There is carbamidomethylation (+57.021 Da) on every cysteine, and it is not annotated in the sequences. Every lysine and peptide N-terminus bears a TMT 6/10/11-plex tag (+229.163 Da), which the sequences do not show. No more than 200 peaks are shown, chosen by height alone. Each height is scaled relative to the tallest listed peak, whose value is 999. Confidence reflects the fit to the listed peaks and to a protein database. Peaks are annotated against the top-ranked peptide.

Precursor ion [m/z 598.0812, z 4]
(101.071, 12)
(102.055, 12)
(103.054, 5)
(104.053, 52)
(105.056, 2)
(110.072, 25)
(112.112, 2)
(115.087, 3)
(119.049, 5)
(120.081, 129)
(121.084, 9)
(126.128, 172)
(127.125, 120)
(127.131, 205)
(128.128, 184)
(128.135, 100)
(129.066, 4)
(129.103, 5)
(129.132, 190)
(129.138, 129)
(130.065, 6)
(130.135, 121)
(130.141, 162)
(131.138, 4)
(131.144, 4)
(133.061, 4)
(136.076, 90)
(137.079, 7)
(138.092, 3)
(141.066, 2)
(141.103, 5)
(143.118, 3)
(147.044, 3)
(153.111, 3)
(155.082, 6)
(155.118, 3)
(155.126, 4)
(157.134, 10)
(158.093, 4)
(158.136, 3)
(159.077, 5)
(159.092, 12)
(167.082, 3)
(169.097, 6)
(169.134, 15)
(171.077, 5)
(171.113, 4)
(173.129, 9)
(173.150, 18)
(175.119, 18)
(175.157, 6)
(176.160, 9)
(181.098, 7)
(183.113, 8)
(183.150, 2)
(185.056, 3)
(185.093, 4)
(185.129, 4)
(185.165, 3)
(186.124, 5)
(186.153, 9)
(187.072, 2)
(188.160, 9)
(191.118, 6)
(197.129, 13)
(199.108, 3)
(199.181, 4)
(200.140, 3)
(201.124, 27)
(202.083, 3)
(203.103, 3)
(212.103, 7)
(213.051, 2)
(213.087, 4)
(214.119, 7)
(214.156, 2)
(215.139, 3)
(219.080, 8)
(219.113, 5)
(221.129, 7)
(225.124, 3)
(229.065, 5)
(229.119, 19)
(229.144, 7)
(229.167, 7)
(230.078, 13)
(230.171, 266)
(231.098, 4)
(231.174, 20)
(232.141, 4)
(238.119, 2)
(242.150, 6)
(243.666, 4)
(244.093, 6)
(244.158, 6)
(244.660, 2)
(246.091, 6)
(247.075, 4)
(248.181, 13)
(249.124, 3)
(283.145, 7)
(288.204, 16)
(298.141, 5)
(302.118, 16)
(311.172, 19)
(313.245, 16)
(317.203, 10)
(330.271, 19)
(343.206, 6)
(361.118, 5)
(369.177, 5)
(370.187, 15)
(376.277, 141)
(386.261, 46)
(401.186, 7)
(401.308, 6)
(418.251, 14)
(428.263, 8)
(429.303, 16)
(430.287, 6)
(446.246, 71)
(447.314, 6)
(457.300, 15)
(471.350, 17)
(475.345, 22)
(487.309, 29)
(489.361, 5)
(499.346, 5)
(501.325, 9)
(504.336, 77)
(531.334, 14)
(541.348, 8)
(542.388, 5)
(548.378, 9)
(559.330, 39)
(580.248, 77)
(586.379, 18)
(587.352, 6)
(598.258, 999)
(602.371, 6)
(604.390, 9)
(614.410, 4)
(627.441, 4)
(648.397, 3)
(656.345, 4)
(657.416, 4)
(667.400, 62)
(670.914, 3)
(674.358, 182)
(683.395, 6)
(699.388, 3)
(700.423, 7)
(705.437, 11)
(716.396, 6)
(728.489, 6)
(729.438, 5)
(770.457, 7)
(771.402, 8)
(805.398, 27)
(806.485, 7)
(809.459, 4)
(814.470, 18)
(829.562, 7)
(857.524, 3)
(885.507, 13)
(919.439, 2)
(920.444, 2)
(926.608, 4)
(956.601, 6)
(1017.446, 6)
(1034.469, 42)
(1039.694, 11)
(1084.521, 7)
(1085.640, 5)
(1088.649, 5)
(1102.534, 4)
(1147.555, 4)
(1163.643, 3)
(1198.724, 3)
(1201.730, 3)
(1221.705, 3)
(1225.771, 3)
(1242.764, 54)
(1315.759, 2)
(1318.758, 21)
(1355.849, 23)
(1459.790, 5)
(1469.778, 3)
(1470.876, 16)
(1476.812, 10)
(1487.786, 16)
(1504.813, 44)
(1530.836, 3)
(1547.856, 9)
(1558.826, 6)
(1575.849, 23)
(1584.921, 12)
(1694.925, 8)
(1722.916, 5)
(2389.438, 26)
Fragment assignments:
  101.071 Imm-Q
  102.055 Imm-E
  104.053 Imm-M
  105.056 Imm-M isotope
  120.081 Imm-F
  121.084 Imm-F isotope
  126.128 tag reporter
  127.125 tag reporter
  127.131 tag reporter
  128.128 tag reporter
  128.135 tag reporter
  129.132 tag reporter
  129.138 tag reporter
  130.135 tag reporter
  130.141 tag reporter
  131.138 tag reporter
  131.144 tag reporter
  136.076 Imm-Y
  137.079 Imm-Y isotope
  191.118 int. AF-CO
  201.124 int. ID-CO
  202.083 int. ND-CO
  219.080 int. DM-CO
  219.113 int. AF
  229.119 int. ID
  230.078 int. ND
  230.171 whole tag
  231.174 whole tag isotope
  244.158 y2-NH3++
  244.660 y2-NH3++ isotope
  246.091 int. MN
  247.075 int. DM
  317.203 b1
  361.118 int. DMN
  376.277 y1
  401.308 int. KA-CO
  418.251 a2
  429.303 int. KA
  446.246 b2
  471.350 int. IK
  487.309 y2-NH3
  504.336 y2
  531.334 a3
  542.388 int. IKA
  559.330 b3
  586.379 int. DIK
  656.345 b4-H2O
  657.416 int. DIKA
  667.400 y3
  674.358 b4
  700.423 int. NDIK
  805.398 b5
  814.470 y4
  885.507 y5
  919.439 b6
  920.444 b6 isotope
  1017.446 b7-NH3
  1034.469 b7
  1147.555 b8
  1242.764 y6
  1355.849 y7
  1470.876 y8
  1476.812 a9
  1487.786 b9-NH3
  1504.813 b9
  1547.856 a10
  1558.826 b10-NH3
  1575.849 b10
  1584.921 y9
  1694.925 a11
  1722.916 b11
Candidates, best first:
- SEIDMNDIKAFYQK, probability 0.99
Molecular formula: C99[13C]12H176N21[15N]3O31S | Theoretical neutral mass: 2388.2968 Da | Intensity explained: 62% | Bonds covered: 13 of 13 | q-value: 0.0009 | From protein: Annexin A1 (ANXA1, P04083) | Order not shown by the fragments: none

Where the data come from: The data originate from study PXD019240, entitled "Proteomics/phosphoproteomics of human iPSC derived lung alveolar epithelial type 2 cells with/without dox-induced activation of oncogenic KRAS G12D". The sample originates from Homo sapiens. Sample details: strain: iPSC line with NKX2-1 GFP and SFTPC tdTomato reporters; material: iPSC-derived alveolar epithelial type 2 cells; genotype: doxycycline-inducible KRAS G12D in AAVS1; extract: whole proteome; tmt mix: doxycycline vs vehicle. Proteolytic enzyme: trypsin. Spectrometer: Q Exactive HF-X. Fragment m/z values are singly charged equivalents where a charge could be assigned, and as recorded otherwise.